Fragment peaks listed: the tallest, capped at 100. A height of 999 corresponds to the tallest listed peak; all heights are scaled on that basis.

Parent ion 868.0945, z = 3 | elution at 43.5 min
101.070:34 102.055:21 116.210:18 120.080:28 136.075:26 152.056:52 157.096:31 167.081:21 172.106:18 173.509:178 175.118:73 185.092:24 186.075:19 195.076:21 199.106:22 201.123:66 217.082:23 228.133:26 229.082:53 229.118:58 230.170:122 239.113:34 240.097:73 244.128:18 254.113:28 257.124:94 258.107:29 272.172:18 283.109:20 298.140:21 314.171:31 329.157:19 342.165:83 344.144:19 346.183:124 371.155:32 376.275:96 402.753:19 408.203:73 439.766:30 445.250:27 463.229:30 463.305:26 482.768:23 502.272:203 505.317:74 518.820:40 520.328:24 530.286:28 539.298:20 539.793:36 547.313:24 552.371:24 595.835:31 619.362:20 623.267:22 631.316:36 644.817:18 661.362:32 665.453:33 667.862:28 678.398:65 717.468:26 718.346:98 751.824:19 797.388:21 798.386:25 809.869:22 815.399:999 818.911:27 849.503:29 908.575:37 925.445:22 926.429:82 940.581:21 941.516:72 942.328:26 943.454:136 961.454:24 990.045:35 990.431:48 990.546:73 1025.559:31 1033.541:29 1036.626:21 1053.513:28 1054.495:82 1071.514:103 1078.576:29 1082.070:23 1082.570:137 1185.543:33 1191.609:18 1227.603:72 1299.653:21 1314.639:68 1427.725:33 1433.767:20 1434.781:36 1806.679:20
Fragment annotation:
175.118 → y1 +R
346.183 → y4 +GGG
445.250 → y5 +V
502.272 → y6 +G
631.316 → y7 +E
718.346 → y8 +S
815.399 → y9 +P
408.203 → y9++
943.454 → y10 +Q
1071.514 → y11 +Q
1227.603 → y13 +GV
1314.639 → y14 +S
1427.725 → y15 +L
941.516 → y17++ +PK[TMT6plex]
990.045 → y18++ +P
229.082 → b2 +[Acetyl]-AD
342.165 → b3 +L
644.817 → b9++
329.157 → y4-NH3
797.388 → y9-H2O
925.445 → y10-H2O
926.429 → y10-NH3
463.229 → y10-H2O++
1053.513 → y11-H2O
1054.495 → y11-NH3
1082.070 → y20-H3PO4++
623.267 → b6-H3PO4
539.298 → b8-H3PO4++
595.835 → b9-H3PO4++
667.862 → b11-H3PO4++
1433.767 → b12-H3PO4
314.171 → a3
157.096 → internal-GV
167.081 → internal-PS-H2O
185.092 → internal-PS
201.123 → internal-LS
217.082 → internal-SE
228.133 → internal-VQ
229.118 → internal-DL
244.128 → internal-SGV
257.124 → internal-QQ
344.144 → internal-DLD
371.155 → internal-PSEG
552.371 → internal-PPK[TMT6plex]
665.453 → internal-PPK[TMT6plex]L
101.070 → imm Q
102.055 → imm E
230.170 → whole tag
990.546 → y18++ 13C
Best candidate: [Acetyl]-ADLDS[Phospho]PPK[TMT6plex]LSGVQQPSEGVGGGR
Match confidence: very high
Mods: acetylation on the N-terminus, phosphorylation on S5 and a TMT 6/10/11-plex tag on K8
Elemental formula: C104[13C]4H178N30[15N]O41P
Theoretical neutral mass: 2601.2639 Da
Precursor mass error: -0.8 ppm
Cleavages seen: 16 of 22
From protein: Conserved oligomeric Golgi complex subunit 4 (COG4, Q9H9E3)
Protein positions: 2-24
Species: Homo sapiens
Precursor neutral mass: 2601.262 Da
Stretches of unproven order: A1-D2, D4-S5, P7-K8, G11-V12

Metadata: Sample from Homo sapiens. Sample conditions: material: pituitary tumour tissue; clinical group: non-functioning pituitary tumour; extract: TiO2 phosphopeptide enrichment; tmt channels: non-invasive/non-recurrent (126), invasive (127, 129), recurrent (130); fraction: bRPLC fraction 5. The proteins were cleaved with trypsin. Instrument and fragmentation method: LTQ Orbitrap, HCD.